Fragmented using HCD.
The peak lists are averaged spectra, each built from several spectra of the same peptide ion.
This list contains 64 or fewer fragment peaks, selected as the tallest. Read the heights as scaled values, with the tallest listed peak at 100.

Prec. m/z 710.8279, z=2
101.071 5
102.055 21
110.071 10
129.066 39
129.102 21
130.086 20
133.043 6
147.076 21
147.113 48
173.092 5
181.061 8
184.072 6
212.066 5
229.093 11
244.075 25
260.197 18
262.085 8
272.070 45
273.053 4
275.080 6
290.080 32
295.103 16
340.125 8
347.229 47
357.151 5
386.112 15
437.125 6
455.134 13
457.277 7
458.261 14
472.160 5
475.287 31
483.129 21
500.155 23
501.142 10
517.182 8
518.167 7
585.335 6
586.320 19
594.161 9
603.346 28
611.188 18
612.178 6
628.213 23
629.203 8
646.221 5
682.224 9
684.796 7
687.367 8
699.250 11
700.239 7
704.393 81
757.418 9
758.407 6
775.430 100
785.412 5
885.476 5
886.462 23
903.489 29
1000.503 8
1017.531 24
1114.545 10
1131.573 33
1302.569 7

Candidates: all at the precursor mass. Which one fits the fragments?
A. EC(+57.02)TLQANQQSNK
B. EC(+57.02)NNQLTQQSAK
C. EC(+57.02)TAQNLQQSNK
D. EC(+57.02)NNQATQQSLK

Answer: D
Match counts for b and y ions: 3 for A, 8 for B, 3 for C and 13 for D.

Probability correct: 99%
Fragment ions: y7 (775.430), y6 (704.393), y1 (147.113), y3 (347.229), b2-H2O (272.070), y10 (1131.573), b2 (290.080), y4 (475.287), y8 (903.489), y5 (603.346), y9 (1017.531), b4-H2O (500.155), y8-NH3 (886.462), b5-H2O (628.213), y1-H2O (129.102), a1 (102.055), y1-NH3 (130.086), y5-NH3 (586.320), y2 (260.197), b3-H2O (386.112), y4-NH3 (458.261), b6-H2O (699.250), internal NN (229.093), b4-NH3 (501.142), y10-NH3 (1114.545), y7-H2O (757.418), b5-NH3 (629.203), a2 (262.085), y6-NH3 (687.367), y9-NH3 (1000.503), internal C(+57.02)NNQ (517.182), y4-H2O (457.277), b4 (518.167), b6-NH3 (700.239), y7-NH3 (758.407), imm C(cam) (133.043), internal C(+57.02)N (275.080), y5-H2O (585.335), internal NNQ (357.151), imm Q (101.071), b5 (646.221), y8-H2O (885.476), internal AT (173.092)